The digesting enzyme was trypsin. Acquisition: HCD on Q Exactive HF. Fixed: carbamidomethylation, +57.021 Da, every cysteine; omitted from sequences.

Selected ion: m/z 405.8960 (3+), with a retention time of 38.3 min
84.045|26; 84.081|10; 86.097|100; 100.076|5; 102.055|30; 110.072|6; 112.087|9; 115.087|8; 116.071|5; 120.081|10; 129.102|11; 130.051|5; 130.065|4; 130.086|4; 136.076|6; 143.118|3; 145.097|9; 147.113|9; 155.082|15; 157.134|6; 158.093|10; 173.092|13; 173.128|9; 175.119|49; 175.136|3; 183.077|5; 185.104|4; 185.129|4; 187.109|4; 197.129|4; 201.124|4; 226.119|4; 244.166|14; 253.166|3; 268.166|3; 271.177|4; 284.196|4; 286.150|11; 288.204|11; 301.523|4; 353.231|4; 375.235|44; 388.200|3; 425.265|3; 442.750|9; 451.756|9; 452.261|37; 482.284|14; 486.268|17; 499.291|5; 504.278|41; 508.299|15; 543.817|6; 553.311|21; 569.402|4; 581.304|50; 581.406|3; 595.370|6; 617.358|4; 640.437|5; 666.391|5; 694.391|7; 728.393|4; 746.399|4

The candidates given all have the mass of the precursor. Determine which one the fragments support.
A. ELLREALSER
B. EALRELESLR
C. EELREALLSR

Best fit: B
Looking at matched b and y ions, we get 3 for A, 9 for B and 3 for C.

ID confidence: almost certain, 99%
Fragment annotation: 84.045 (imm(E-18)); 86.097 (imm(L/I)); 102.055 (a1); 112.087 (imm(R-17)); 157.134 (AL-28 internal); 158.093 (y1-17); 173.092 (a2); 173.128 (SL-28 internal); 175.119 (y1); 183.077 (b2-18); 185.129 (AL internal); 201.124 (SL internal); 271.177 (y2-17); 286.150 (RE internal); 288.204 (y2); 375.235 (y3); 442.750 (y7-18^2); 451.756 (y7^2); 452.261 (b4-18); 486.268 (y4-18); 499.291 (y8-18^2); 504.278 (y4); 508.299 (y8^2); 543.817 (y9^2); 581.304 (b5-18); 617.358 (y5); 694.391 (b6-18); 728.393 (y6-18); 746.399 (y6)